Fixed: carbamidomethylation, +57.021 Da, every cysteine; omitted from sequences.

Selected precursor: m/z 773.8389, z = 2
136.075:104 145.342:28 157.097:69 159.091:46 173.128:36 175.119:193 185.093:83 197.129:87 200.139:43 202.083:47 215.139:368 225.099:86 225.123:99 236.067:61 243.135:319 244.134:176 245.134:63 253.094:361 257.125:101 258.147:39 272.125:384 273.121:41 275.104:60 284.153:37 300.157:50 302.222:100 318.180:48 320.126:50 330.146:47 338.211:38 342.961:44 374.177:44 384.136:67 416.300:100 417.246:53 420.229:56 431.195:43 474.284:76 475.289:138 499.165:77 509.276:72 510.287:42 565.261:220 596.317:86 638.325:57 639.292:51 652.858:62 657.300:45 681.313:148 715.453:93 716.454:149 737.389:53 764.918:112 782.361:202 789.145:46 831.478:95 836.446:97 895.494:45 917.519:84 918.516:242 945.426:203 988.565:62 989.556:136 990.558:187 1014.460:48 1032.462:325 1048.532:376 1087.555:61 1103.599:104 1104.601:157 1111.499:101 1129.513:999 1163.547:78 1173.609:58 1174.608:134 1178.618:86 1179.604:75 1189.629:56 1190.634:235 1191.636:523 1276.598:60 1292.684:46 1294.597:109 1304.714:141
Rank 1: DHMDPYWALENR
Conf.: strong, 90%
Formula: C68H95N19O21S | Precursor error: -2.5 ppm | Bonds covered: 4 of 11 | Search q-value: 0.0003 | Protein: Bestrophin-1 (BEST1, O76090) | Position in protein: 569-580 | Taxon: Homo sapiens | Precursor neutral mass: 1545.663 Da | Order not fixed by the main ion series: D1-H2, P5-N11
Identified fragments: immonium Y 136.075, immonium W 159.091, y1 175.119, a2 225.099, b2 253.094, b3 384.136, b4 499.165, y10-NH3²⁺ 639.292, y8 1048.532, y9 1163.547, y10-H2O 1276.598, y10 1294.597

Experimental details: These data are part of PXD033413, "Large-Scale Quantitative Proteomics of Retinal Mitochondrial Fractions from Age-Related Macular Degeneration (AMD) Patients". The analysed material came from Homo sapiens. The sample: material: retinal pigment epithelium, organelle-enriched fraction; clinical group: early AMD (Minnesota Grading System stage 2). Peptides were generated by digestion with trypsin. MS instrument: Orbitrap Fusion Lumos.